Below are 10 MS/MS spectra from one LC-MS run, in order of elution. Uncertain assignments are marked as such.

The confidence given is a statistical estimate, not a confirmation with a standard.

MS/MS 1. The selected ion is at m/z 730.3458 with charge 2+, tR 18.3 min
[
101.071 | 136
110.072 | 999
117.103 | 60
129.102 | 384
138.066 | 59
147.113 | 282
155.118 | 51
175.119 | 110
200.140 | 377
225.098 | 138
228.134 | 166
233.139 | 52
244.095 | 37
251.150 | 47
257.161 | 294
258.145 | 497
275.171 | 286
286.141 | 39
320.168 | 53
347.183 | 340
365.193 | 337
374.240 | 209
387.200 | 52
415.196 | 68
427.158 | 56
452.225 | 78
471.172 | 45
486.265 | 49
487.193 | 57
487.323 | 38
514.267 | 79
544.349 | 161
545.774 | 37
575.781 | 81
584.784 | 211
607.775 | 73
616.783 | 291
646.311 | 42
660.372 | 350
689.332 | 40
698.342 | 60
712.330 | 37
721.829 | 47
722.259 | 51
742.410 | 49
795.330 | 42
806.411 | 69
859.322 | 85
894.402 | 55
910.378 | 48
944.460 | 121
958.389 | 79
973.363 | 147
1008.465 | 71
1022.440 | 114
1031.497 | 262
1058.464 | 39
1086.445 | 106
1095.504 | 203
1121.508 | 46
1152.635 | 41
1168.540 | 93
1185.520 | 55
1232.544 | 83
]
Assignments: 147.113 (y1 +K), 275.171 (y2 +Q), 374.240 (y3 +V), 487.323 (y4 +L), 544.349 (y5 +G), 806.411 (y7 +M[+15.9949]N[+0.9840]), 1008.465 (y9 +SD), 1095.504 (y10 +S), 616.783 (y11++ +H), 228.134 (b2 +NL), 365.193 (b3 +H), 452.225 (b4 +S), 973.363 (b9), 1086.445 (b10 +L), 1185.520 (b11 +V), 129.102 (y1-H2O), 257.161 (y2-H2O), 258.145 (y2-NH3), 742.410 (y7-CH4SO), 1031.497 (y10-CH4SO), 584.784 (y11-CH4SO++), 607.775 (y11-H2O++), 347.183 (b3-H2O), 200.140 (a2), 1058.464 (a10), 698.342 (precursor-CH4SO++), 721.829 (precursor-NH3++), 225.098 (HS internal), 251.150 (LH internal), 286.141 (N[+0.9840]GL internal), 427.158 (HSSD internal), 101.071 (immonium Q), 110.072 (immonium H)
Proposed sequence: NLHSSDM[+15.9949]N[+0.9840]GLVQK
Match probability: 99%

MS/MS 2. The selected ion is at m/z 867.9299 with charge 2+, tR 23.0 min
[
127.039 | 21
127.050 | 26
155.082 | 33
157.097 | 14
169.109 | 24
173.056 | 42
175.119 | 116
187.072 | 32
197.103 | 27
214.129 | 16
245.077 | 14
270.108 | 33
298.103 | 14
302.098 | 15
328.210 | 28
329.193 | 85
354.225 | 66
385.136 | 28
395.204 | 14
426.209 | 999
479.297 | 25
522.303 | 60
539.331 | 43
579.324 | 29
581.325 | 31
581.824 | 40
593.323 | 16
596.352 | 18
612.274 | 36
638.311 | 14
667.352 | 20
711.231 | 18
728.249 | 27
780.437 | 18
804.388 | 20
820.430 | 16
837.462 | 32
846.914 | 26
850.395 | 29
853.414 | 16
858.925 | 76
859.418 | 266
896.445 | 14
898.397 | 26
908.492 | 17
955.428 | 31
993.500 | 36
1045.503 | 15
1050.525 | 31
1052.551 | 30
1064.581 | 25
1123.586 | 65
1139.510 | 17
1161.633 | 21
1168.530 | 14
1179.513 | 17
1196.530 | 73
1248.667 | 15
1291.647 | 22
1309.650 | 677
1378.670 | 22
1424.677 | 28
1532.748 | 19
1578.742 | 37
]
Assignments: 175.119 (y1 +R), 539.331 (y5), 596.352 (y6 +G), 780.437 (y8 +PS), 837.462 (y9 +G), 908.492 (y10 +A), 1052.551 (y12 +GS), 1123.586 (y13 +A), 1309.650 (y15 +GE), 1424.677 (y16 +N[+0.9840]), 1578.742 (y18 +GP), 214.129 (b2 +RG), 426.209 (b4 +PN[+0.9840]), 612.274 (b6 +GE), 898.397 (b10), 955.428 (b11 +G), 1139.510 (b13 +PS), 1196.530 (b14 +G), 522.303 (y5-NH3), 579.324 (y6-NH3), 820.430 (y9-NH3), 1291.647 (y15-H2O), 197.103 (b2-NH3), 1179.513 (b14-NH3), 1168.530 (a14), 858.925 (precursor-H2O++), 859.418 (precursor-NH3++), 155.082 (GP internal), 173.056 (N[+0.9840]G internal), 187.072 (GE internal), 270.108 (GPN[+0.9840] internal), 302.098 (N[+0.9840]GE internal)
Proposed sequence: RGPN[+0.9840]GEAGSAGPSGPPGLR
Match probability: 99%

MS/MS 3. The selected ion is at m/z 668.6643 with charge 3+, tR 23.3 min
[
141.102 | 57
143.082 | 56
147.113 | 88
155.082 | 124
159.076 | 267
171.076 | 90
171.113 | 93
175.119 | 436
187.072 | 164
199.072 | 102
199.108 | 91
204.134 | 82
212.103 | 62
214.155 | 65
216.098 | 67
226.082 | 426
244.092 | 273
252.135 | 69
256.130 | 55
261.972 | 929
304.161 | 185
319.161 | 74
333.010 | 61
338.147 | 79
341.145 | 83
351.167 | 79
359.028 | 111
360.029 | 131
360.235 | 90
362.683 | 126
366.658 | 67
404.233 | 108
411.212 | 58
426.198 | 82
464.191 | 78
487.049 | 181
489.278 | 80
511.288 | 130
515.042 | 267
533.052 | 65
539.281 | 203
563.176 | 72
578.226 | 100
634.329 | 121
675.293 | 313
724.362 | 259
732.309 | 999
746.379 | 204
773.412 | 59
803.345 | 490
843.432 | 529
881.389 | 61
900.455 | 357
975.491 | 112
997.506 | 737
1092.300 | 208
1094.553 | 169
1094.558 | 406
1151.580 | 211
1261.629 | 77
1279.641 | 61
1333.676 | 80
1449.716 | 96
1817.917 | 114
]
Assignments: 175.119 (y1 +R), 360.235 (y3 +GK), 489.278 (y4 +E), 746.379 (y7 +AGE), 843.432 (y8 +P), 900.455 (y9 +G), 997.506 (y10 +P), 1094.558 (y11 +P), 1151.580 (y12 +G), 1279.641 (y13 +Q), 1817.917 (y19), 187.072 (b2 +GE), 1261.629 (y13-H2O), 159.076 (a2), 252.135 (GPP internal), 256.130 (GPT internal), 426.198 (P[+15.9949]GPTG internal), 539.281 (P[+15.9949]GPTGI internal)
Proposed sequence: GEP[+15.9949]GPTGIQGPPGPAGEEGKR
Match probability: 35%
Alternatives: GEPGP[+15.9949]TGIQGPPGPAGEEGKR [20%]

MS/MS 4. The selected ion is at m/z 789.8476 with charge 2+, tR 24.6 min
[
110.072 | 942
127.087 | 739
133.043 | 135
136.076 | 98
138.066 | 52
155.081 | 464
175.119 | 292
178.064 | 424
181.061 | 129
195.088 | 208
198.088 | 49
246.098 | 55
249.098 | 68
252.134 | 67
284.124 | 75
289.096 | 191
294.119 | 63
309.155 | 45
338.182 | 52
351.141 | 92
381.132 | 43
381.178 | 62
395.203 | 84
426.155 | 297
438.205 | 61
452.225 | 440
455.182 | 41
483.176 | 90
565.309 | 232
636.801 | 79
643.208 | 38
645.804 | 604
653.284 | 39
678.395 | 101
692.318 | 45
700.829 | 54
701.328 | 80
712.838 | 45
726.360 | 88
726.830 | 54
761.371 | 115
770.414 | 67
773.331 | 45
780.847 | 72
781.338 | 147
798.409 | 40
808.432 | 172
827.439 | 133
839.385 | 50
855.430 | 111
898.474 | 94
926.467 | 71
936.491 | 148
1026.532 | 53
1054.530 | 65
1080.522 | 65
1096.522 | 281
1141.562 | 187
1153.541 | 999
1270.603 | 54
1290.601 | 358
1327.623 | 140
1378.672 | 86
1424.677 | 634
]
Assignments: -
Proposed sequence: unassigned

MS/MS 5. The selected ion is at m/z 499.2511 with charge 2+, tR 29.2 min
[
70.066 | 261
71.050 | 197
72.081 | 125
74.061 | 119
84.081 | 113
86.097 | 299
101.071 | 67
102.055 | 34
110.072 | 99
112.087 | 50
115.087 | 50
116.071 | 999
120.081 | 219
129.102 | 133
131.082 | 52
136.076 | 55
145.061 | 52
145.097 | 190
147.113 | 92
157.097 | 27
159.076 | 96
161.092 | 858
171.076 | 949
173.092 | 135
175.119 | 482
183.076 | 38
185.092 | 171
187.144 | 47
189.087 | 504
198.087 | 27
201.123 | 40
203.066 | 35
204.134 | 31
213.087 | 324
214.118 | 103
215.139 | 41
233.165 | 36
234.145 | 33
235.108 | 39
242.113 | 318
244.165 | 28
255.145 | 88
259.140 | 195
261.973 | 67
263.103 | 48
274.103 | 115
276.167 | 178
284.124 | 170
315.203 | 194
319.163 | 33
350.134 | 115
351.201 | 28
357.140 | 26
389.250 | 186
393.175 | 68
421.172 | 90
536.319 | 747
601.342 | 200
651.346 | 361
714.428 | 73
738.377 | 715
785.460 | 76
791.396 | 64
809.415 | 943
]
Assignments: 175.119 (y1 +R), 276.167 (y2 +T), 389.250 (y3 +I), 536.319 (y4 +F), 651.346 (y5 +D), 738.377 (y6 +S), 809.415 (y7 +A), 189.087 (b2 +ST), 259.140 (y2-NH3), 171.076 (b2-H2O), 242.113 (b3-H2O), 161.092 (a2), 131.082 (AS-CO internal), 145.097 (TA-CO internal), 159.076 (AS internal), 173.092 (TA internal), 187.144 (IT-CO internal), 203.066 (SD internal), 215.139 (IT internal), 235.108 (DF-CO internal), 263.103 (DF internal), 274.103 (ASD internal), 350.134 (SDF internal), 421.172 (ASDF internal), 74.061 (immonium T), 86.097 (immonium L/I), 112.087 (immonium R-NH3), 120.081 (immonium F)
Proposed sequence: STASDFITR
Match probability: 99%

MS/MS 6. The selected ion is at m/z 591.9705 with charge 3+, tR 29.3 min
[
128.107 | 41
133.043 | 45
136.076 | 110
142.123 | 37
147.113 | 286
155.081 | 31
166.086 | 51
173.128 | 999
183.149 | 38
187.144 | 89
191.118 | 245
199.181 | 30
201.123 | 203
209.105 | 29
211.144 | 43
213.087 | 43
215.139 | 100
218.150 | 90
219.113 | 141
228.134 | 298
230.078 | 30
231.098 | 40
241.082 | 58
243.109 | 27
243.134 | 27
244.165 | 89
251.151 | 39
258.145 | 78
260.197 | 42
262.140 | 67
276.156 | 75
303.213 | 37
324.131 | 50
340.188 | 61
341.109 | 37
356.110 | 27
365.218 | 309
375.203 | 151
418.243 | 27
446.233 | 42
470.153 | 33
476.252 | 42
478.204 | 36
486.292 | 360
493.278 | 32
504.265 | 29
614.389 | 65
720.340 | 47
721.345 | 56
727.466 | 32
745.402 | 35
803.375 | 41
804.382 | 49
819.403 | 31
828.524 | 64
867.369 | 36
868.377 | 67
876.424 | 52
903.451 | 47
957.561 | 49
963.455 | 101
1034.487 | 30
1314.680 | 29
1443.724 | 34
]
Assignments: 147.113 (y1 +K), 276.156 (y2 +E), 486.292 (y4 +PL), 614.389 (y5 +K), 727.466 (y6 +L), 828.524 (y7 +T), 957.561 (y8 +E), 1314.680 (y11 +DNQ), 1443.724 (y12 +E), 201.123 (b2 +SL), 258.145 (y2-H2O), 173.128 (a2), 183.149 (PL-CO internal), 187.144 (TL-CO internal), 211.144 (PL internal), 213.087 (ET-H2O internal), 215.139 (TL internal), 230.078 (DN internal), 231.098 (ET internal), 243.109 (NQ internal), 243.134 (LE internal), 340.188 (PLE internal)
Proposed sequence: SLEEDNQETLKPLEK as its M+1 isotope
Match probability: 99%

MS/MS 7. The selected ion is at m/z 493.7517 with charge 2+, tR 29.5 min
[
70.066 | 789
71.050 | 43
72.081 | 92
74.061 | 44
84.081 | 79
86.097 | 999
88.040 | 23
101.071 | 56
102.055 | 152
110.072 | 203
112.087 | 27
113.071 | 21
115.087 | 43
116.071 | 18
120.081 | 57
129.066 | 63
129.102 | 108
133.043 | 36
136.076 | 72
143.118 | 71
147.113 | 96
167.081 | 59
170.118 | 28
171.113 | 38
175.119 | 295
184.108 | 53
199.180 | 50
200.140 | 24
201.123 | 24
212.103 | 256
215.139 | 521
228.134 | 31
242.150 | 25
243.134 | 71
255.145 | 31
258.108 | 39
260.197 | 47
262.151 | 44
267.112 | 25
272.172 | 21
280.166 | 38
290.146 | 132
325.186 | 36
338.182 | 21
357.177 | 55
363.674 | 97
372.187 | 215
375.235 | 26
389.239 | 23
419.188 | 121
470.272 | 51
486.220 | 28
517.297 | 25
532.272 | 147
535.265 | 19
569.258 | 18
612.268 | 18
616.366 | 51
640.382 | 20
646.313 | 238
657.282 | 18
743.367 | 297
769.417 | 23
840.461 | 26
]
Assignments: 175.119 (y1 +R), 290.146 (y2 +D), 419.188 (y3 +E), 532.272 (y4 +I), 646.313 (y5 +N), 743.367 (y6 +P), 372.187 (y6++), 243.134 (b2 +EL), 363.674 (y6-NH3++), 102.055 (a1), 215.139 (a2), 184.108 (PN-CO internal), 200.140 (NI-CO internal), 212.103 (PN internal), 228.134 (NI internal), 325.186 (LPN internal), 357.177 (NIE internal), 569.258 (PNIED internal), 70.066 (immonium P), 86.097 (immonium L/I), 88.040 (immonium D), 112.087 (immonium R-NH3)
Proposed sequence: ELPNIEDR as its M+1 isotope
Match probability: 99%

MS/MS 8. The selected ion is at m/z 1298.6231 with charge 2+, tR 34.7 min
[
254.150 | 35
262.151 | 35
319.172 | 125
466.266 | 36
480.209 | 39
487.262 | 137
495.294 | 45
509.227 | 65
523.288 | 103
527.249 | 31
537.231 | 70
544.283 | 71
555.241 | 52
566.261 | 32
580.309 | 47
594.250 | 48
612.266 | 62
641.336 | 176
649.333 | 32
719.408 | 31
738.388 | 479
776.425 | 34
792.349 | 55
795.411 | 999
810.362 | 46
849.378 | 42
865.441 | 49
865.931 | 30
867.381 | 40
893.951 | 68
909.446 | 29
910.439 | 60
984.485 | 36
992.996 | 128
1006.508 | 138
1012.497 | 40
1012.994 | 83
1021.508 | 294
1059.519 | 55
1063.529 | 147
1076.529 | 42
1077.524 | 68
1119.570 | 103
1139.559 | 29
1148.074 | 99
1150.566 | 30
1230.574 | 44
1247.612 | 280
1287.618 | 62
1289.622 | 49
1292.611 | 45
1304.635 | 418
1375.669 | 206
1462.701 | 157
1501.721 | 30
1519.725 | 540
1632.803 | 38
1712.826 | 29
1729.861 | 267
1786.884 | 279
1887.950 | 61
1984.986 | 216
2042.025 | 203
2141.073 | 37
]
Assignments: 262.151 (y2 +SR), 319.172 (y3 +G), 487.262 (y5 +PA), 544.283 (y6 +G), 641.336 (y7 +P), 738.388 (y8 +P), 795.411 (y9 +G), 909.446 (y10 +N), 1006.508 (y11 +P), 1063.529 (y12 +G), 1150.566 (y13 +S), 1247.612 (y14 +P), 1304.635 (y15 +G), 1375.669 (y16 +A), 1462.701 (y17 +S), 1519.725 (y18 +G), 1632.803 (y19 +I), 1729.861 (y20 +P), 865.441 (y20++), 1786.884 (y21 +G), 893.951 (y21++), 1887.950 (y22 +T), 1984.986 (y23 +P), 992.996 (y23++), 2042.025 (y24 +G), 1021.508 (y24++), 2141.073 (y25 +V), 1119.570 (y26++ +P), 1148.074 (y27++ +G), 555.241 (b6), 612.266 (b7 +G), 810.362 (b9 +PT), 867.381 (b10 +G), 1077.524 (b12 +PI), 1292.611 (b15 +GSA), 1230.574 (y14-NH3), 1287.618 (y15-NH3), 1501.721 (y18-H2O), 1712.826 (y20-NH3), 984.485 (y23-NH3++), 1012.497 (y24-H2O++), 1012.994 (y24-NH3++), 1139.559 (y27-NH3++), 537.231 (b6-H2O), 594.250 (b7-H2O), 792.349 (b9-H2O), 849.378 (b10-H2O), 1059.519 (b12-H2O), 527.249 (a6), 1289.622 (precursor-H2O++), 254.150 (GPV internal), 466.266 (PTGPI internal), 523.288 (PTGPIG internal)
Proposed sequence: GEN[+0.9840]GPVGPTGPIGSAGPSGPNGPPGPAGSR
Match probability: 95%

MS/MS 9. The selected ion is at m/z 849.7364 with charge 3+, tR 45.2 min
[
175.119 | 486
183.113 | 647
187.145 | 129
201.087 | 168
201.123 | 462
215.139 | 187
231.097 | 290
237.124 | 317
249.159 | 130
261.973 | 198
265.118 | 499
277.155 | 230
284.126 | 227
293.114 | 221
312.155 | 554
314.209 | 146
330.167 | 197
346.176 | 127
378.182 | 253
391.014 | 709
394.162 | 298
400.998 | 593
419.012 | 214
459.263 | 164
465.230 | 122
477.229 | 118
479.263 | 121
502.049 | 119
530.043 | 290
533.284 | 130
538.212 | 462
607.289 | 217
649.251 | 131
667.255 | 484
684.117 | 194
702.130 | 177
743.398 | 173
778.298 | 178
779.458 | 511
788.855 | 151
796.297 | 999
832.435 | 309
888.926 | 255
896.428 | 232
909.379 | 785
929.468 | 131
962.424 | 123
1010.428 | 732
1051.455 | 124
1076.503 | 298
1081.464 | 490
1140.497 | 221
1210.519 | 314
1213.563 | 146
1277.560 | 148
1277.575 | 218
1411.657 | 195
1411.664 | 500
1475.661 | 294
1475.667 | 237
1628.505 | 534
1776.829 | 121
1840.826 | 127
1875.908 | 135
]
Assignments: 175.119 (y1 +R), 896.428 (y7), 1140.497 (y9 +ED), 1277.560 (y10 +H), 1475.661 (y12 +PT), 788.855 (y13++ +T), 1840.826 (y15 +TY), 201.123 (b2 +VT), 330.167 (b3 +E), 533.284 (y4-CH4SO), 832.435 (y7-CH4SO), 1076.503 (y9-CH4SO), 1213.563 (y10-CH4SO), 1411.664 (y12-CH4SO), 1776.829 (y15-CH4SO), 183.113 (b2-H2O), 312.155 (b3-H2O)
Proposed sequence: VTEYLVTYTPTHEDGLEM[+15.9949]QFR as its M+2 isotope
Match probability: 90%

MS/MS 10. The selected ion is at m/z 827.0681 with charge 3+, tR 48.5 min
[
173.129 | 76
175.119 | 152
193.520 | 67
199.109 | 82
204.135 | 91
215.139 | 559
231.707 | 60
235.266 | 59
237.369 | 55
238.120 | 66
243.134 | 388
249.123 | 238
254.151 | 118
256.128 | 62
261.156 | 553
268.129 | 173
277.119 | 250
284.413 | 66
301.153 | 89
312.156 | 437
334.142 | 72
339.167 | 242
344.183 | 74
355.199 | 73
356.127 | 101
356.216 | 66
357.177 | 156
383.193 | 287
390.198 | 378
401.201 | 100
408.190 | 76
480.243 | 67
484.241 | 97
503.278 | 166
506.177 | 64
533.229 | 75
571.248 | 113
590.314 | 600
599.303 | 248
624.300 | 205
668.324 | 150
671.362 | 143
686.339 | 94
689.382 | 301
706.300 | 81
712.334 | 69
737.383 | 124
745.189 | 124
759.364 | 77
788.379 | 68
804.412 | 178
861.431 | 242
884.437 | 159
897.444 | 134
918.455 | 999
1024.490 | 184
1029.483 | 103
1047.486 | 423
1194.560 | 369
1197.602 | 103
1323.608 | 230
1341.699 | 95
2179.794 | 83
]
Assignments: 204.135 (y2 +GK), 261.156 (y3 +G), 390.198 (y4 +E), 503.278 (y5 +L), 590.314 (y6 +S), 689.382 (y7 +V), 804.412 (y8 +D), 861.431 (y9 +G), 918.455 (y10 +G), 1047.486 (y11 +E), 1194.560 (y12 +F), 1323.608 (y13 +E), 243.134 (b2 +EL), 401.201 (b4 +SA), 686.339 (b7 +PST), 884.437 (b9 +PT), 1029.483 (y11-H2O), 312.156 (b3-H2O), 383.193 (b4-H2O), 480.243 (b5-H2O), 668.324 (b7-H2O), 1024.490 (b11-H2O), 215.139 (a2), 199.109 (TP internal), 238.120 (SAP-H2O internal), 249.123 (EF-CO internal), 256.128 (SAP internal), 277.119 (EF internal), 334.142 (FEG internal), 344.183 (TLE internal), 357.177 (APST internal), 484.241 (PSTPT internal), 599.303 (PTGTLE internal)
Proposed sequence: ELSAPSTPTGTLEFEGGDVSLEGGK as its M+1 isotope
Match probability: 99%

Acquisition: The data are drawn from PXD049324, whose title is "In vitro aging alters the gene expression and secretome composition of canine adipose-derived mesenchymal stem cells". The sample material stems from Canis lupus familiaris. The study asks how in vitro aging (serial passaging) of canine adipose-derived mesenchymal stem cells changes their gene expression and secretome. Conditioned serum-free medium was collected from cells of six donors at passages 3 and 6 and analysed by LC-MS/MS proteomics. The protein sample was treated with trypsin for digestion. Instrument: Q Exactive Plus.